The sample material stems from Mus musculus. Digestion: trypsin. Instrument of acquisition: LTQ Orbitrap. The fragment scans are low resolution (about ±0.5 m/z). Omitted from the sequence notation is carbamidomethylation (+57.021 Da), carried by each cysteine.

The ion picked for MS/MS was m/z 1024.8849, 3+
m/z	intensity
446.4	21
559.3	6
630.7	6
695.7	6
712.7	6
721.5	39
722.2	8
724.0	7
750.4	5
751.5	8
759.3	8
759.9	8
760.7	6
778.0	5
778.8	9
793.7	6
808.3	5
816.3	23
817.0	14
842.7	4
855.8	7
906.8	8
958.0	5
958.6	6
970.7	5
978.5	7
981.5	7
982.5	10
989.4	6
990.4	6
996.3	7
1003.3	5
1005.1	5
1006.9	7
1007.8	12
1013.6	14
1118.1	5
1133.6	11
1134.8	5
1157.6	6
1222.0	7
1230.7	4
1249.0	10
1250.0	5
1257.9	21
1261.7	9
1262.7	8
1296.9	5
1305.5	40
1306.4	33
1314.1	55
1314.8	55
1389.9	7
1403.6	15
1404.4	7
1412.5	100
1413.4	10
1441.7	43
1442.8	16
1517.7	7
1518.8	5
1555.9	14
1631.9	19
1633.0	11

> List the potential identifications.
HGLANLTAELLQQGANPNLQTEEALPVPK(+6.02) (firm)

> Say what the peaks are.
- y4, 446.4
- y9, 989.4
- y11, 1230.7
- y13, 1441.7
- y13++, 721.5
- y14, 1555.9
- y14++, 778.8
- y16++, 842.7
- y17++, 906.8
- y18++, 970.7
- b11, 1133.6
- b12, 1261.7
- b13, 1389.9
- b14++, 724.0
- b15, 1517.7
- b16, 1631.9
- b16++, 816.3
- b19++, 978.5
- b22++, 1157.6
- b24++, 1257.9
- b25++, 1314.1
- b27++, 1412.5
- y7 or b15++, 759.3
- b24-H2O++ or b24-NH3++, 1249.0
- b25-H2O++ or b25-NH3++, 1305.5
- b27-H2O++ or b27-NH3++, 1403.6
- b11 isotope, 1134.8
- b12 isotope, 1262.7
- y13 isotope, 1442.8
- b15 isotope, 1518.8
- b16 isotope, 1633.0

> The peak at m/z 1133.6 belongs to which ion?
m/z 1133.6 = b11; the first 11 residues (HGLANLTAELL), charge 1+.